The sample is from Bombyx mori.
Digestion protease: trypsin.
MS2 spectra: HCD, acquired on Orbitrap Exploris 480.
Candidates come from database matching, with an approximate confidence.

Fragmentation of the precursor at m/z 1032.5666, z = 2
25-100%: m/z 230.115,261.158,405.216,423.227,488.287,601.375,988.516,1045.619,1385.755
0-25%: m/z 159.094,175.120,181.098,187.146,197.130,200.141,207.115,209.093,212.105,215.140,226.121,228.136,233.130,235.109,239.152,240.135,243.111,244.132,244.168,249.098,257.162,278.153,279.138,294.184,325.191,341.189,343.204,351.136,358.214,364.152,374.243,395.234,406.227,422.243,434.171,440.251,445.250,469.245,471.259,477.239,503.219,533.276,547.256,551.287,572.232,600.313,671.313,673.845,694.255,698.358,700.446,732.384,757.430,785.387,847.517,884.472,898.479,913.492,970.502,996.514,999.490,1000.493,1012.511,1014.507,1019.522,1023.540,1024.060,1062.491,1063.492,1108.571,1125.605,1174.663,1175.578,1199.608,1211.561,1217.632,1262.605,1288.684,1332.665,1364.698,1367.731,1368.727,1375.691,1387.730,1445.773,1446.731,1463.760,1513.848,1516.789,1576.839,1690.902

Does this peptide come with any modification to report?
Yes. Modification entry: cyclisation to pyroglutamate on the N-terminus.

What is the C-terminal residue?
K (lysine).

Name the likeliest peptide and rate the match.
1. [Gln->pyro-Glu]-QPLTQKPNEPTFVLNLNK, 99%

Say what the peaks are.
181.098: a2, 187.146: internal LT-CO, 197.130: internal LT-H2O, 200.141: internal LN-CO, 209.093: b2, 212.105: internal PN, 215.140: internal LT, 228.136: internal LN, 230.115: internal TQ, 244.132: y2-NH3, 257.162: internal QK, 261.158: y2, 294.184: a3, 358.214: internal TQK, 374.243: y3, 395.234: a4, 405.216: b4-H2O, 423.227: b4, 440.251: internal PLTQ, 445.250: internal PTFV, 469.245: internal KPNE, 471.259: y4-NH3, 488.287: y4, 533.276: b5-H2O, 551.287: b5, 600.313: b11-H2O²⁺, 601.375: y5, 673.845: b12-H2O²⁺, 700.446: y6, 732.384: b13²⁺, 757.430: y13²⁺, 847.517: y7, 1019.522: b9, 1024.060: prec-NH3²⁺, 1045.619: y9, 1174.663: y10, 1199.608: b11-H2O, 1217.632: b11, 1288.684: y11, 1364.698: b12, 1367.731: y12-H2O, 1368.727: y12-NH3, 1385.755: y12, 1445.773: b13-H2O, 1446.731: b13-NH3, 1463.760: b13, 1513.848: y13, 1576.839: b14, 1690.902: b15